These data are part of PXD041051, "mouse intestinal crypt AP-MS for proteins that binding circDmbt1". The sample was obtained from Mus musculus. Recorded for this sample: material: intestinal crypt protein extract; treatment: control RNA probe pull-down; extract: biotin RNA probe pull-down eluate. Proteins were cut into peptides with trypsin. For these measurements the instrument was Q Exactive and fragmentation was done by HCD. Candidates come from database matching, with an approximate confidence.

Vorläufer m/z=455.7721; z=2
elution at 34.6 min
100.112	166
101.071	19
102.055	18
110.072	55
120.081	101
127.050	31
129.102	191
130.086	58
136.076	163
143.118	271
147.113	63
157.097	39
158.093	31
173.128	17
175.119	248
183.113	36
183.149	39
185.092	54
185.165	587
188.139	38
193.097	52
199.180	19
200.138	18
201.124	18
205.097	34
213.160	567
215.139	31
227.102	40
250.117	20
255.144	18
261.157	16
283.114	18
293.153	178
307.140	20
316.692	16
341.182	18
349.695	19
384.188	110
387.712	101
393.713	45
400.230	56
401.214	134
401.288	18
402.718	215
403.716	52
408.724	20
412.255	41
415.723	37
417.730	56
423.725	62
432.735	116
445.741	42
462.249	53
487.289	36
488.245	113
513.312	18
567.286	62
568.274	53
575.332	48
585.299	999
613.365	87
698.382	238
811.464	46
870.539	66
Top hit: VLLPSPER (0.99)
Mods: none
Theoretical neutral mass: 909.5284 Da
Share of listed intensity explained: 57%
Source protein: Unconventional myosin-VIIb (Myo7b, Q99MZ6)
Position in protein: 706-713
Organism: Mus musculus
Observed mass: 909.530 Da
Order not shown by the fragments: P6-E7
Peak identities: 585.30 = y5 | 185.17 = a2 | 213.16 = b2 | 175.12 = y1 | 698.38 = y6 | 293.15 = y5 2+ | 401.21 = y3 | 488.25 = y4 | 384.19 = y3-NH3 | 567.29 = y5-H2O | 185.09 = int(PS) | 568.27 = y5-NH3 | 811.46 = y7 | 227.10 = int(PE) | 157.10 = int(PS-CO) | 158.09 = y1-NH3 | 349.70 = y6 2+ | 341.18 = y6-NH3 2+ | 102.06 = immonium E